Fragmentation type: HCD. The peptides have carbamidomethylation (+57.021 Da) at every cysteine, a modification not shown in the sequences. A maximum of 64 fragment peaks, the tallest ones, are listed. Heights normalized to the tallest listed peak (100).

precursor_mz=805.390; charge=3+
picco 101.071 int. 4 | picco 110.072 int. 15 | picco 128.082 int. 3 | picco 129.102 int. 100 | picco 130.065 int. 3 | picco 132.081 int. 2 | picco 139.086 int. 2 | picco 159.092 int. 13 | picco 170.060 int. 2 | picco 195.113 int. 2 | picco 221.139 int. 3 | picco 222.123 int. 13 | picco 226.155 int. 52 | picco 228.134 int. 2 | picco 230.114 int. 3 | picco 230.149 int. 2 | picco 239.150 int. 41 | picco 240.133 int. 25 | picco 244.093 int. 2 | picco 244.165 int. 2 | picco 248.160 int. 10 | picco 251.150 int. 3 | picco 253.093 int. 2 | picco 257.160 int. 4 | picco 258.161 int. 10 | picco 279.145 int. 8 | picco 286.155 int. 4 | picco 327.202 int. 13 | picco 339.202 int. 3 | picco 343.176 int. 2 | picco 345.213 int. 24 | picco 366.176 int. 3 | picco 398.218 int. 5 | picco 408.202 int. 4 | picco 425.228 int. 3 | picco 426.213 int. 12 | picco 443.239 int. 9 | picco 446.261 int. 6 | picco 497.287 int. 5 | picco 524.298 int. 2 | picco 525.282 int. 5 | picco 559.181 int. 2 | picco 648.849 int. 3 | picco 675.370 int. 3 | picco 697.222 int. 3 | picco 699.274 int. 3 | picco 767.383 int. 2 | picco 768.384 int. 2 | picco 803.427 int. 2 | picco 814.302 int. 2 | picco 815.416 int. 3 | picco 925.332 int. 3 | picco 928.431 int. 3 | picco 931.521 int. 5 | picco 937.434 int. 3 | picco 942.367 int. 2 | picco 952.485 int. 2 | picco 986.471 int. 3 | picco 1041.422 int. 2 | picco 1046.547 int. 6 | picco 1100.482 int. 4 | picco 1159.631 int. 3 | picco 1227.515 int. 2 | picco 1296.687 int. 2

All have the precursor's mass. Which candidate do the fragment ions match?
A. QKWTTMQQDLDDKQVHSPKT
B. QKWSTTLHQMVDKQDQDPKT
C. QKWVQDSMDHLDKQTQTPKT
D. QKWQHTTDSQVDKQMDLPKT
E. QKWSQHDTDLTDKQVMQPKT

Answer: C, QKWVQDSMDHLDKQTQTPKT. Looking at matched b and y ions, we get 6 for A, 6 for B, 14 for C, 7 for D and 6 for E.

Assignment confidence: very likely, 90%
Identified fragments:
a1: 101.071
imm. H: 110.072
imm. W: 159.092
b3^2+: 222.123
internal PK: 226.155
internal VQ: 228.134
internal QT: 230.114
y2-H2O: 230.149
b2-H2O: 239.150
b2-NH3: 240.133
internal QD: 244.093
y2: 248.160
internal HL: 251.150
internal DH: 253.093
b2: 257.160
internal WV-CO: 258.161
internal WV: 286.155
y3-H2O: 327.202
y3: 345.213
internal DHL: 366.176
b3-H2O: 425.228
b3-NH3: 426.213
b3: 443.239
y4: 446.261
b4-H2O: 524.298
b4-NH3: 525.282
y11^2+: 648.849
y6: 675.370
b6-H2O: 767.383
y7: 803.427
y16-NH3^2+: 928.431
y8: 931.521
y17^2+: 986.471
y9: 1046.547
b9-H2O: 1100.482
y10: 1159.631
y11: 1296.687